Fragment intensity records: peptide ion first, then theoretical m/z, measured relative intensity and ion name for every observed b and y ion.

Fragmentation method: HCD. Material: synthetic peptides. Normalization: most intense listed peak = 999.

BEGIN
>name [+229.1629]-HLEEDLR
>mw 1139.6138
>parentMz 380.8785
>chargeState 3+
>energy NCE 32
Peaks
853.425	10 = b5
774.399	40 = y6
738.398	10 = b4
661.315	250 = y5
609.356	50 = b3
532.273	210 = y4
480.313	160 = b2
427.216	40 = b5 2+
403.230	110 = y3
369.703	30 = b4 2+
367.229	999 = b1
305.182	90 = b3 2+
288.203	819 = y2
240.660	40 = b2 2+
184.118	180 = b1 2+
175.119	180 = y1
END

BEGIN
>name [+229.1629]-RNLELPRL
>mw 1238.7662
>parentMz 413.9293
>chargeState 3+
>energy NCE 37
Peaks
855.525	50 = b5
854.509	30 = y7
742.441	110 = b4
740.466	50 = y6
627.382	220 = y5
613.398	10 = b3
498.340	310 = y4
476.793	70 = b6 2+
428.266	440 = b5 2+
427.758	20 = y7 2+
385.256	779 = y3
371.724	999 = b4 2+
307.203	60 = b3 2+
288.203	40 = y2
250.661	170 = b2 2+
193.639	190 = b1 2+
193.132	40 = y3 2+
132.102	50 = y1
END

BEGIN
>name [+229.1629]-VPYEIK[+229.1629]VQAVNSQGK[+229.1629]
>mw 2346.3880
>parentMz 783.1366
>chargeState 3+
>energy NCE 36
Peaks
1159.663	70 = y9
1060.595	100 = y8
1010.086	490 = y14 2+
961.559	20 = y13 2+
958.056	10 = b13 2+
932.536	120 = y7
894.027	10 = b12 2+
880.028	50 = y12 2+
861.499	110 = y6
850.511	30 = b11 2+
831.481	20 = b5
815.506	70 = y11 2+
793.490	50 = b10 2+
762.431	190 = y5
758.964	60 = y10 2+
743.955	90 = b9 2+
718.397	70 = b4
708.437	110 = b8 2+
648.388	120 = y4
644.407	70 = b7 2+
594.873	120 = b6 2+
589.355	20 = b3
561.356	70 = y3
433.297	190 = y2
426.291	20 = b2
376.276	90 = y1
329.239	999 = b1
END

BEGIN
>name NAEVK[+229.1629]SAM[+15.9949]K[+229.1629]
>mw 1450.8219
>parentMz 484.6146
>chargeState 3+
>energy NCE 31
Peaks
771.456	70 = b5
681.380	509 = y4
669.397	60 = y8 2+
633.878	569 = y7 2+
594.348	300 = y3
569.357	599 = y6 2+
523.311	989 = y2
519.823	999 = y5 2+
414.198	80 = b4
376.276	829 = y1
315.130	609 = b3
297.678	70 = y3 2+
262.159	120 = y2 2+
186.087	819 = b2
END

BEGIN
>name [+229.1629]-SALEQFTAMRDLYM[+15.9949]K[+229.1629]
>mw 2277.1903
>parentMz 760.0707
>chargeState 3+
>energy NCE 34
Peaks
914.485	400 = y5
905.493	200 = b6
758.425	599 = b5
740.377	999 = b11 2+
686.374	200 = y3
682.863	200 = b10 2+
630.366	799 = b4
501.323	400 = b3
388.239	400 = b2
376.276	999 = y1
317.202	400 = b1
END

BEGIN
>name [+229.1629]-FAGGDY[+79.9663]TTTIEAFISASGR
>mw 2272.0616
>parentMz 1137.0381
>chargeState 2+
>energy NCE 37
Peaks
1896.838	90 = y18
1825.800	90 = y17
1768.779	60 = y16
1683.750	40 = b13
1596.731	170 = y14
1536.682	40 = b12
1465.645	100 = b11
1353.701	110 = y13
1336.602	40 = b10
1252.653	120 = y12
1223.518	80 = b9
1151.605	110 = y11
1122.471	60 = b8
1050.558	140 = y10
1021.423	80 = b7
937.474	230 = y9
920.375	90 = b6
808.431	519 = y8
737.394	200 = y7
677.346	689 = b5
590.326	240 = y6
562.319	110 = b4
505.297	290 = b3
477.242	420 = y5
448.276	609 = b2
390.210	140 = y4
377.239	999 = b1
319.172	180 = y3
232.140	130 = y2
175.119	270 = y1
END

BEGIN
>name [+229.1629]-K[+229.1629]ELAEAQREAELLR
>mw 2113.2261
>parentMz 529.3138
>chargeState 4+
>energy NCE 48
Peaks
1029.635	20 = b5
829.555	20 = b3
764.410	70 = y13 2+
730.409	200 = y6
716.471	30 = b2
699.889	70 = y12 2+
643.347	50 = y11 2+
614.869	90 = b7 2+
607.828	30 = y10 2+
601.367	270 = y5
587.428	20 = b1
571.989	150 = b11 3+
550.839	170 = b6 2+
543.307	120 = y9 2+
530.330	120 = y4
528.975	50 = b10 3+
515.321	519 = b5 2+
505.296	60 = b9 3+
462.282	50 = b8 3+
450.800	380 = b4 2+
443.759	10 = y7 2+
415.281	410 = b3 2+
401.287	410 = y3
358.739	509 = b2 2+
294.218	80 = b1 2+
288.203	120 = y2
175.119	999 = y1
END

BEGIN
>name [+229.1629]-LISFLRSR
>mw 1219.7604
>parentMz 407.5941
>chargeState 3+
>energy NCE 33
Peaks
878.521	40 = y7
803.523	40 = b5
765.437	90 = y6
690.439	350 = b4
678.405	30 = y5
543.370	999 = b3
531.336	50 = y4
523.832	190 = b7 2+
480.316	260 = b6 2+
456.338	689 = b2
439.764	569 = y7 2+
418.252	80 = y3
383.222	200 = y6 2+
343.254	759 = b1
339.706	70 = y5 2+
266.172	110 = y4 2+
262.151	400 = y2
209.630	30 = y3 2+
175.119	360 = y1
END